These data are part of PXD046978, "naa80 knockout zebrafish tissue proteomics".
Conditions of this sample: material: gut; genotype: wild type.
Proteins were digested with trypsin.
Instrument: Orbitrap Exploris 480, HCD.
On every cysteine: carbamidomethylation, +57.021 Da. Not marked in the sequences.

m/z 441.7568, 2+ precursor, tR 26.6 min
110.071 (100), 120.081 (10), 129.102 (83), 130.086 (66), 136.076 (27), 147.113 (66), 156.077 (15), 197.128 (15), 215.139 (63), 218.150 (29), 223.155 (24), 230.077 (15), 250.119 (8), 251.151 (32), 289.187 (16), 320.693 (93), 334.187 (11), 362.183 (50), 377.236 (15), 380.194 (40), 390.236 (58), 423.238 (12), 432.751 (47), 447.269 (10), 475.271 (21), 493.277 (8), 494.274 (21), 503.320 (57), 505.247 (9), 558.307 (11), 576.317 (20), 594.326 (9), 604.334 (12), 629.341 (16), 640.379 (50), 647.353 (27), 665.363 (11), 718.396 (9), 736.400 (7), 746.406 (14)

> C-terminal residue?
K, lysine.

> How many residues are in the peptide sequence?
The peptide is 8 residues long.

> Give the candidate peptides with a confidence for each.
#1 ELHITAAK (prob. 99%)

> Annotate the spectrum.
{"immonium H": 110.071, "y1-H2O": 129.102, "y1-NH3": 130.086, "y1": 147.113, "a2": 215.139, "y2": 218.150, "internal-LH-CO": 223.155, "internal-LH": 251.151, "y3": 289.187, "y6 2+": 320.693, "b3-H2O": 362.183, "y7 2+": 377.236, "b3": 380.194, "y4": 390.236, "internal-HITA": 423.238, "prec-H2O 2+": 432.751, "b4-H2O": 475.271, "b4": 493.277, "y5": 503.320, "b5-H2O": 576.317, "b5": 594.326, "y6": 640.379, "b6-H2O": 647.353, "b6": 665.363, "b7-H2O": 718.396, "b7": 736.400}

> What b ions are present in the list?
b3, b4, b5, b6 and b7.

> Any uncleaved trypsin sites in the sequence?
Zero.